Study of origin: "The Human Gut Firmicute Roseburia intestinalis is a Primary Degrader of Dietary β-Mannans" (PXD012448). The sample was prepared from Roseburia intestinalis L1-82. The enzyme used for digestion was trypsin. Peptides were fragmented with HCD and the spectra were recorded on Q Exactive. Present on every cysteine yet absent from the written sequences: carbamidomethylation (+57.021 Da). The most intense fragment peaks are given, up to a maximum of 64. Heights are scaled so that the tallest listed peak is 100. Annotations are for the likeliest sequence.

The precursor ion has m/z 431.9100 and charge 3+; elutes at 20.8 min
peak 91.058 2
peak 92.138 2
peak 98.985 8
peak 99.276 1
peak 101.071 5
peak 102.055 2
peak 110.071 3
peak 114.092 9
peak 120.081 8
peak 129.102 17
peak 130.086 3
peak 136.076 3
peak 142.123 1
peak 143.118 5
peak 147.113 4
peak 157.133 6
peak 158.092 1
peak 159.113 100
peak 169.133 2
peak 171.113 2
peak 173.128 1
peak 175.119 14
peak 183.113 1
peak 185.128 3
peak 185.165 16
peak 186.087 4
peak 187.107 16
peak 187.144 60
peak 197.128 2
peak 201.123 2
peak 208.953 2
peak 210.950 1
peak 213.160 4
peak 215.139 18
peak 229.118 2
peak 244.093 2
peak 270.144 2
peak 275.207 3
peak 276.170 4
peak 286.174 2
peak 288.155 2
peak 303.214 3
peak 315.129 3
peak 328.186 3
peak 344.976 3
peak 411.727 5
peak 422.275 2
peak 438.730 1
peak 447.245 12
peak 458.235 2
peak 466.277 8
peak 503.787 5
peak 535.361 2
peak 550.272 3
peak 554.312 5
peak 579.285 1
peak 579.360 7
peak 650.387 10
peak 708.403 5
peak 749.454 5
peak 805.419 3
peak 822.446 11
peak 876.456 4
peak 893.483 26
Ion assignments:
y1 +R 175.119
y2 +K 303.214
y3 +Y 466.277
y4 +L 579.360
y5 +E 708.403
y6 +N 822.446
y6^2+ 411.727
y7 +A 893.483
y7^2+ 447.245
y8^2+ +L 503.787
y9^2+ +T 554.312
b2 +SV 187.107
b3 +T 288.155
y1-NH3 158.092
y6-NH3 805.419
y7-NH3 876.456
y7-NH3^2+ 438.730
b3-H2O 270.144
a2 159.113
internal LA-CO 157.133
internal VT-CO 173.128
internal VT-H2O 183.113
internal LA 185.128
internal AN 186.087
internal TL-CO 187.144
internal TL-H2O 197.128
internal VT 201.123
internal TL 215.139
internal NE 244.093
internal TLA 286.174
internal ANE 315.129
immonium E 102.055
immonium Y 136.076
Suggested sequence: SVTLANELYKR
Confidence: confident
Modified residues: none | Mass error: -0.5 ppm | Backbone bonds with an ion: 9 of 10 | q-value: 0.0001 | From protein: Nucleotide-binding protein YvcJ (yvcJ, C7G5E2)